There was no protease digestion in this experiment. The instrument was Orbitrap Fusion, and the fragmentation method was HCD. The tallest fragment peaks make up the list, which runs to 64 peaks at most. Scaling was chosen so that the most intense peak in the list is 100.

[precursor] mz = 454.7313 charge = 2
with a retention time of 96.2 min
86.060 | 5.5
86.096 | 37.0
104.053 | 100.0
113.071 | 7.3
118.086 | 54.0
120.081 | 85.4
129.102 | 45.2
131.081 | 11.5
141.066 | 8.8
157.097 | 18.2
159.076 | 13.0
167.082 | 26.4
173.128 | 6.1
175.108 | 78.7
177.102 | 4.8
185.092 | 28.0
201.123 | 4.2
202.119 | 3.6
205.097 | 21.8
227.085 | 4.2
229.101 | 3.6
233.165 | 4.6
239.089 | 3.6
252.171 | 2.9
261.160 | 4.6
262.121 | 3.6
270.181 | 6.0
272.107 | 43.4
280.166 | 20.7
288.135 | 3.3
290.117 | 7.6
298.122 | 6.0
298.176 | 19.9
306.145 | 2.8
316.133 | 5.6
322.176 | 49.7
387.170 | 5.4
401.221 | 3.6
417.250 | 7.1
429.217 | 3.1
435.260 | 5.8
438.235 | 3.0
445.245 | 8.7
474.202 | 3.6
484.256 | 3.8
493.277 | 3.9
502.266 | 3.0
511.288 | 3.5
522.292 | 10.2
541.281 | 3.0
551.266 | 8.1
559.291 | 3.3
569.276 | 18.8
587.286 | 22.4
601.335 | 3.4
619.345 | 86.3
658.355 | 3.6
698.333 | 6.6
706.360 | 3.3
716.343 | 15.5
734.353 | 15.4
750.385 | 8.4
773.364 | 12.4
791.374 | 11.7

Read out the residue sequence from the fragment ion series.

Precursor m/z 454.7313, charge 2+, neutral mass 907.448 Da.

The y ladder begins at 19.018 (water plus a proton) and is read from the C-terminus:
y1 118.086: +99.068 = V
y2 175.108: +57.022 = G
y3 322.176: +147.068 = F
y4 435.260: +113.084 = L/I
y5 522.292: +87.032 = S
y6 619.345: +97.053 = P
y7 750.385: +131.040 = M
Difference between MH+ and the last y ion: 158.07 = perhaps A + S, or G + T (order unknown)

The b series is read from the N-terminus and starts from a proton (1.007):
b2 159.076: +158.069 = perhaps A + S, or G + T (order unknown)
b3 290.117: +131.041 = M
b4 387.170: +97.053 = P
b5 474.202: +87.032 = S
b6 587.286: +113.084 = L/I
b7 734.353: +147.067 = F
b8 791.374: +57.021 = G
Between the last b ion and the whole peptide (MH+ - H2O): 99.07 = V

Reading, N- to C-terminus: [gap 158.069]MPSLFGV (unresolved stretches are given as masses). I and L are not distinguished.

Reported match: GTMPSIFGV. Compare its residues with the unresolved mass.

The gap of 158.069 is GT, calculated 158.069.
Total: 907.447 Da calculated, 907.448 Da from the precursor.

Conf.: 99%
Labelled peaks: L/I immonium at 86.096 | M immonium at 104.053 | y1 at 118.086 | F immonium at 120.081 | a2 at 131.081 | b2-H2O at 141.066 | y2-H2O at 157.097 | b2 at 159.076 | int PS-H2O at 167.082 | int SI-CO at 173.128 | y2 at 175.108 | int FG-CO at 177.102 | int PS at 185.092 | int SI at 201.123 | int FG at 205.097 | int MP at 229.101 | int IF-CO at 233.165 | int IF at 261.160 | a3 at 262.121 | b3-H2O at 272.107 | int PSI-H2O at 280.166 | b3 at 290.117 | int MPS-H2O at 298.122 | int PSI at 298.176 | int MPS at 316.133 | y3 at 322.176 | b4 at 387.170 | y4-H2O at 417.250 | int MPSI at 429.217 | y4 at 435.260 | int PSIF at 445.245 | b5 at 474.202 | int PSIFG at 502.266 | y5 at 522.292 | a6 at 559.291 | b6-H2O at 569.276 | b6 at 587.286 | y6-H2O at 601.335 | y6 at 619.345 | a7 at 706.360 | b7-H2O at 716.343 | b7 at 734.353 | y7 at 750.385 | b8-H2O at 773.364 | b8 at 791.374